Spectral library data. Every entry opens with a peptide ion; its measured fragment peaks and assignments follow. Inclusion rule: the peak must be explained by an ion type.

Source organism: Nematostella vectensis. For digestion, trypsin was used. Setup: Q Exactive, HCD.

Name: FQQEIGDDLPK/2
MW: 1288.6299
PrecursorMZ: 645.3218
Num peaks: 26
101.071 9 immonium Q
120.081 100 immonium F
129.102 14 y1-H2O+
130.086 6 y1-NH3+
147.113 14 y1+
215.139 7 internal EI-CO
226.154 6 y2-H2O+
230.113 3 internal QE-CO
240.097 3 internal QE-H2O
243.133 6 internal EI
244.166 41 y2+
258.108 6 internal QE
259.107 18 b2-NH3+
276.134 38 b2+
357.249 7 y3+
401.166 6 internal IGDD
404.190 3 b3+
472.276 9 y4+
498.754 10 y9-H2O++
562.781 8 y10-H2O++
757.410 13 y7+
886.452 17 y8+
996.495 5 y9-H2O+
997.487 17 y9-NH3+
1014.509 13 y9+
1125.548 3 y10-NH3+
Confidence: firm, 99%

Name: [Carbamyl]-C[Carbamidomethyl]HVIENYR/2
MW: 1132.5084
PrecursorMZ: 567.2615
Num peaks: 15
84.045 22 immonium E-H2O
86.097 93 immonium L/I
87.056 14 immonium N
102.055 18 immonium E
110.072 100 immonium H
136.076 37 immonium Y
158.092 53 y1-NH3+
175.119 30 y1+
237.135 16 internal HV
341.103 34 b2+
465.743 41 y7++
558.748 16 precursor-NH3++
581.268 17 y4+
694.352 62 y5+
793.421 44 y6+
Confidence: good, 90%

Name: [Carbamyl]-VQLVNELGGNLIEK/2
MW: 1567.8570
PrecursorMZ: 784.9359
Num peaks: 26
115.087 12 a1+
129.102 17 y1-H2O+
130.086 7 y1-NH3+
143.081 16 b1+
147.113 14 y1+
199.181 7 internal LI-CO
227.176 7 internal LI
228.134 20 internal NL
242.150 18 internal QL
258.145 9 y2-H2O+
271.140 100 b2+
276.155 13 y2+
341.218 10 internal QLV
342.177 6 internal LGGN
356.230 11 a3+
384.224 71 b3+
389.244 7 y3+
483.293 15 b4+
673.389 9 y6+
726.377 12 b6+
730.409 31 y7+
843.493 17 y8+
972.532 8 y9+
1086.577 40 y10+
1185.649 16 y11+
1298.731 7 y12+
Confidence: good, 90%